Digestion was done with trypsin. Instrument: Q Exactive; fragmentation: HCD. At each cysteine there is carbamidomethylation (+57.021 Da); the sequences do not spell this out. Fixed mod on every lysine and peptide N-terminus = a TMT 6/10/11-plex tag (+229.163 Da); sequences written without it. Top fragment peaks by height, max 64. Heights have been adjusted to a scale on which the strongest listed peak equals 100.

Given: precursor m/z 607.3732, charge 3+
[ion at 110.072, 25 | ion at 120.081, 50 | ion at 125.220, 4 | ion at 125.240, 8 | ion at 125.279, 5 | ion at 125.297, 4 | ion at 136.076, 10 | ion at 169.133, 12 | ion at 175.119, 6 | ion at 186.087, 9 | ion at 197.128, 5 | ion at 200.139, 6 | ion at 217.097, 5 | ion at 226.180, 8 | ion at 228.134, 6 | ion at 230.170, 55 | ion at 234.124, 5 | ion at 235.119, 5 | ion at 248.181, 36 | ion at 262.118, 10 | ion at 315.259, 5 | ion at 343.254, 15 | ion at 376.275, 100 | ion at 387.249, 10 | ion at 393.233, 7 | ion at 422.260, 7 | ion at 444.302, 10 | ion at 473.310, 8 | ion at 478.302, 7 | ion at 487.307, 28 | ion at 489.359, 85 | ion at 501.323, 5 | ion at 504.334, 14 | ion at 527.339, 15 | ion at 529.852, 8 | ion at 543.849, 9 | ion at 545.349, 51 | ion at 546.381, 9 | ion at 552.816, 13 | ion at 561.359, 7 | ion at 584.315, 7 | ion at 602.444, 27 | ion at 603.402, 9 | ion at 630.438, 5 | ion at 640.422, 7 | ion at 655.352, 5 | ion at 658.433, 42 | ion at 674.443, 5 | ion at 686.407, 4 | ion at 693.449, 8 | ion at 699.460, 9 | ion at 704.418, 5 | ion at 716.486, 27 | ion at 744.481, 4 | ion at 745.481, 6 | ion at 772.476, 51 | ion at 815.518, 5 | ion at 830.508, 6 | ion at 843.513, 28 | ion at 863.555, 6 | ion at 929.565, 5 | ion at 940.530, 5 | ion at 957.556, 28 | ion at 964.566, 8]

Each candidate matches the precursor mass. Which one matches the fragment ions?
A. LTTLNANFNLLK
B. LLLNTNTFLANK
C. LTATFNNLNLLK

A, which is LTTLNANFNLLK. The matched b and y ions number 12 for A, 4 for B and 6 for C.

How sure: 99%
Marked peaks: 376.275 y1, 489.359 y2, 230.170 intact tag, 545.349 b3, 772.476 b5, 120.081 imm F, 658.433 b4, 843.513 b6, 957.556 b7, 602.444 y3, 716.486 y4, 527.339 b3-H2O, 343.254 b1, 262.118 NF internal, 444.302 b2, 699.460 y4-NH3, 186.087 NA internal, 640.422 b4-H2O, 863.555 y5, 200.139 LN-CO internal, 228.134 LN internal, 234.124 NF-CO internal, 815.518 a6, 630.438 a4, 940.530 b7-NH3, 315.259 a1, 929.565 a7, 744.481 a5